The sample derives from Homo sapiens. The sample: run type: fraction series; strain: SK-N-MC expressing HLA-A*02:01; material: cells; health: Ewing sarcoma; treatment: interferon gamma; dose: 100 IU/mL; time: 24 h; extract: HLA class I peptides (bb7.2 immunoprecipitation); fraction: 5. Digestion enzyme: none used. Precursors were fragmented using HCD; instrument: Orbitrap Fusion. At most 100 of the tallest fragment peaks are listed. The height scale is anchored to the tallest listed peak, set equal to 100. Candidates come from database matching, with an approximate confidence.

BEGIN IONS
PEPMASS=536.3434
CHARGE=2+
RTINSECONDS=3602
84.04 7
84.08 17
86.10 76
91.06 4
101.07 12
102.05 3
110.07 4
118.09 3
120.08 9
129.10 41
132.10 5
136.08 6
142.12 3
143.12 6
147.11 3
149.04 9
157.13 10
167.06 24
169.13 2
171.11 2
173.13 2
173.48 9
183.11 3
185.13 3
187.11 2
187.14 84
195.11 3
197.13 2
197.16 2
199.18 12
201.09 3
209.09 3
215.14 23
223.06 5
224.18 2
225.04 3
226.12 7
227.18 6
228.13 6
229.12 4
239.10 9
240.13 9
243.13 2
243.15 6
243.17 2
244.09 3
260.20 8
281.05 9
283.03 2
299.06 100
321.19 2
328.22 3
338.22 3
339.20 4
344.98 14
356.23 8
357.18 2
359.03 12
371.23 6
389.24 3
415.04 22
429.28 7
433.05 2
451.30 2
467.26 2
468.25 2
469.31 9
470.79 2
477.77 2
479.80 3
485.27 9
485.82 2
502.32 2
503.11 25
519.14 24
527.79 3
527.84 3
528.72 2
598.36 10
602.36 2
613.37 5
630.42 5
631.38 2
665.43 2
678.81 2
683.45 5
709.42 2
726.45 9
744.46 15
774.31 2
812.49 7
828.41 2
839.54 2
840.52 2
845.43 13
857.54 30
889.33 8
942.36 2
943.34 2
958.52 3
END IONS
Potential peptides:
1. TLLNKIEKL [99%]
Modified residues: none | Calculated mass: 1070.6699 Da | Share of listed intensity explained: 40% | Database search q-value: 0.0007 | Protein's organism: Homo sapiens | Measured neutral mass: 1070.672 Da | Order not shown by the fragments: none
Peaks accounted for: 84.04 is imm. E-H2O; 84.08 is imm. K-NH3; 86.10 is imm. L/I; 102.05 is imm. E; 132.10 is y1+; 187.14 is a2+; 197.13 is b2-H2O+; 215.14 is b2+; 243.17 is y2-NH3+; 260.20 is y2+; 328.22 is b3+; 356.23 is internal LNK; 371.23 is y3-H2O+; 389.24 is y3+; 429.28 is y7++; 469.31 is internal LLNK; 470.79 is b8++; 485.27 is internal NKIE; 485.82 is y8++; 502.32 is y4+; 630.42 is y5+; 665.43 is b6-H2O+; 683.45 is b6+; 726.45 is y6-H2O+; 744.46 is y6+; 812.49 is b7+; 839.54 is y7-H2O+; 840.52 is y7-NH3+; 857.54 is y7+